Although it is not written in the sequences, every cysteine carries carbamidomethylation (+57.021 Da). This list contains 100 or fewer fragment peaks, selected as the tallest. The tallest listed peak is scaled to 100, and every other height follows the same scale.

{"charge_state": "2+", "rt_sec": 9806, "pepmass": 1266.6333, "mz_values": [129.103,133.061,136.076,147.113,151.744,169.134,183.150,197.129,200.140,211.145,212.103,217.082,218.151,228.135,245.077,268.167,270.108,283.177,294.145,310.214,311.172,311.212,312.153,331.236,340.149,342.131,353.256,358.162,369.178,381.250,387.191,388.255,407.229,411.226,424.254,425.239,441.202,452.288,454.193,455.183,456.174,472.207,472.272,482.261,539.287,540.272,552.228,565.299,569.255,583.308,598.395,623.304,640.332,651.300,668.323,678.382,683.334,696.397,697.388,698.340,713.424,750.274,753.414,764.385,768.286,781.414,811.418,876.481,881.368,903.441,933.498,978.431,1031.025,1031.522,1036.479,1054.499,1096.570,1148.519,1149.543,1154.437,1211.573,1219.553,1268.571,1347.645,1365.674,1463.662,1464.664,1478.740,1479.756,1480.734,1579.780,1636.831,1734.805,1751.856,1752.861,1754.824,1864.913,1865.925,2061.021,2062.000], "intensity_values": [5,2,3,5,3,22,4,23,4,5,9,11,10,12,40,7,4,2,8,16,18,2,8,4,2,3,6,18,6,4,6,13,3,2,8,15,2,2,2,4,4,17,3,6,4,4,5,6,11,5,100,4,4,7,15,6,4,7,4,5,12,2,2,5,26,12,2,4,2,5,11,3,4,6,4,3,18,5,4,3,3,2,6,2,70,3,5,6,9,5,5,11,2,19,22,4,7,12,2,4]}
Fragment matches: y1 147.113 | y2 218.151 | y3 331.236 | y4 388.255 | y6 598.395 | y7 713.424 | y8 876.481 | y9 933.498 | y10 1096.570 | y11 1211.573 | y13 1365.674 | y13^2+ 683.334 | y14 1478.740 | y15 1579.780 | y16 1636.831 | y17 1751.856 | y18 1864.913 | y20 2061.021 | y20^2+ 1031.025 | b2 245.077 | b3 358.162 | b4 472.207 | b5 569.255 | b6 668.323 | b7 781.414 | b10 1054.499 | y1-H2O 129.103 | y2-H2O 200.140 | y7-NH3 696.397 | y13-H2O 1347.645 | y17-NH3 1734.805 | b3-H2O 340.149 | b4-H2O 454.193 | b4-NH3 455.183 | b5-NH3 552.228 | b6-NH3 651.300 | b7-NH3 764.385 | b10-H2O 1036.479 | a2 217.082 | a6 640.332 | a7 753.414 | int(PV-CO) 169.134 | int(LP-CO) 183.150 | int(PV) 197.129 | int(LP) 211.145 | int(NP) 212.103 | int(IN) 228.135 | int(LPG) 268.167 | int(PGD) 270.108 | int(PVL) 310.214 | int(NPV) 311.172 | int(PLGL) 381.250 | int(INPV) 424.254 | int(PVLN[+0.9840]) 425.239 | int(PLGLA) 452.288 | int(PVLN[+0.9840]G) 482.261 | int(PVLN[+0.9840]GT) 583.308 | imm(Y) 136.076 | y20^2+ isotope 1031.522 | y17 isotope 1752.861 | y18 isotope 1865.925
Top candidate: DEINPVLN[+0.9840]GTLPGDYGYDPLGLAK, probability 99%
PTMs: deamidation on N8 | Theoretical neutral mass: 2531.2432 Da | Precursor mass error: +3.5 ppm | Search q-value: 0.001 | Protein match: Chlorophyll a-b binding protein, chloroplastic (D9Q98_000506, A0A9D4TYD8) | Organism: Chlorella vulgaris | Observed mass: 2531.252 Da | Stretches of unproven order: D1-E2, P12-G13, P19-L20

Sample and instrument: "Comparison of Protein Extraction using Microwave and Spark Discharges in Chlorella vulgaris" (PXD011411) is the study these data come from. Species sampled: Chlorella vulgaris. Sample conditions: material: whole cells; treatment: spark discharge; extract: pellet; time: directly processed. Proteolysis was carried out with trypsin. Tandem mass spectra were obtained on Q Exactive by means of HCD fragmentation.